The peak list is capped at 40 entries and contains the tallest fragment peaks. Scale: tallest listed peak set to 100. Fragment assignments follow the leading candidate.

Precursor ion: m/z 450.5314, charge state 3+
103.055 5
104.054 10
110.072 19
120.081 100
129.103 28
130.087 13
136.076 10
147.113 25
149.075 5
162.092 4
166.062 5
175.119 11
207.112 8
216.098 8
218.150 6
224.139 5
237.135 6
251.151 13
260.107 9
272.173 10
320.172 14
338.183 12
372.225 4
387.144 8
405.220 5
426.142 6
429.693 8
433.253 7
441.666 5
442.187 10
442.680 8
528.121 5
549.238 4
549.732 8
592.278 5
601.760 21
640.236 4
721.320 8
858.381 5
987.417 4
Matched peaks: 147.113 -> y1 +K, 218.150 -> y2 +A, 592.278 -> y5 +EMN, 721.320 -> y6 +E, 858.381 -> y7 +H, 429.693 -> y7^2+, 987.417 -> y8 +E, 601.760 -> y10^2+ +SQ, 129.103 -> y1-18, 130.087 -> y1-17, 549.238 -> y9-18^2+, 549.732 -> y9-17^2+, 207.112 -> a2, 216.098 -> internal SQ, 104.054 -> imm(M), 110.072 -> imm(H), 120.081 -> imm(F)
Matches:
1. FSQEHEEMNAK [0.99]
Bonds covered: 7 of 10 | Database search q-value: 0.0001 | From protein: Filamin-A-interacting protein 1 (FILIP1, Q7Z7B0) | Protein positions: 310-320 | Taxon: Homo sapiens | Measured neutral mass: 1348.572 Da

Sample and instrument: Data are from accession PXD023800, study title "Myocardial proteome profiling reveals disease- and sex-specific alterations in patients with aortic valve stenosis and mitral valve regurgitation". The sample derives from Homo sapiens. enzyme=trypsin. Acquired with HCD fragmentation.